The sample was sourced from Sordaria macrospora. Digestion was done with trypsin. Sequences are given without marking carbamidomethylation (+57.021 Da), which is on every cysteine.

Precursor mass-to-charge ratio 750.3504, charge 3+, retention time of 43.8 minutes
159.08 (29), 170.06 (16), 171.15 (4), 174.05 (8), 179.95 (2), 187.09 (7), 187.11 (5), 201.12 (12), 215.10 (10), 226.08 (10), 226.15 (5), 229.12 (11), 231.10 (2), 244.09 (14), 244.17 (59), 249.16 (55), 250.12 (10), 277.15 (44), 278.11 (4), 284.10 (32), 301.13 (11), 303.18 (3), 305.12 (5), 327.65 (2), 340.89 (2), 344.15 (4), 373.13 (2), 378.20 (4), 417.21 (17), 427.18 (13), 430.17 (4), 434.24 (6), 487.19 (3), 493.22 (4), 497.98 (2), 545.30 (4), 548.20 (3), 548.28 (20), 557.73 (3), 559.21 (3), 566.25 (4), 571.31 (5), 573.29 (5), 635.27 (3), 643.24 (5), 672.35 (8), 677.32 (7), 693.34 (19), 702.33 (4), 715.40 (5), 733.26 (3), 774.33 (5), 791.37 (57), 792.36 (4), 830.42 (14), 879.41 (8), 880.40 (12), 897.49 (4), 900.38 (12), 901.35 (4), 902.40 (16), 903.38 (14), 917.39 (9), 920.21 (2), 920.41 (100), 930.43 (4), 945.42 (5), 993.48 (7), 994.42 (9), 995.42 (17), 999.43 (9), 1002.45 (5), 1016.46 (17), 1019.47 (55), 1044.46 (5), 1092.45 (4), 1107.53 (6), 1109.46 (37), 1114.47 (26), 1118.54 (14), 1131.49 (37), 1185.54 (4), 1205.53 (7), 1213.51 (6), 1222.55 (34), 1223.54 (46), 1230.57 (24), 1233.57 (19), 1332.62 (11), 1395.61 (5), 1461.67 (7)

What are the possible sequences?
WNEETKEVDVVENENW[Trp->Kynurenin]PK (0.90)

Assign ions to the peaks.
* 244.17 = y2
* 434.24 = y3
* 548.28 = y4
* 677.32 = y5
* 791.37 = y6
* 920.41 = y7
* 1019.47 = y8
* 1118.54 = y9
* 1233.57 = y10
* 1332.62 = y11
* 1461.67 = y12
* 301.13 = b2
* 430.17 = b3
* 559.21 = b4
* 917.39 = b7
* 1016.46 = b8
* 1131.49 = b9
* 566.25 = b9^2
* 1230.57 = b10
* 226.15 = y2-18
* 417.21 = y3-17
* 774.33 = y6-17
* 902.40 = y7-18
* 903.38 = y7-17
* 1002.45 = y8-17
* 284.10 = b2-17
* 643.24 = b5-17
* 900.38 = b7-17
* 999.43 = b8-17
* 1114.47 = b9-17
* 557.73 = b9-17^2
* 994.42 = b16-18^2
* 187.11 = VD-28 internal
* 201.12 = EV-28 internal
* 215.10 = VD internal
* 226.08 = NE-18 internal
* 229.12 = EV internal
* 231.10 = ET internal
* 244.09 = NE internal
* 305.12 = NW[Trp->Kynurenin] internal
* 373.13 = NEE internal

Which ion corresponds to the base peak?
It is y7 at m/z 920.41: the last 7 residues (ENENWPK), charge 1+.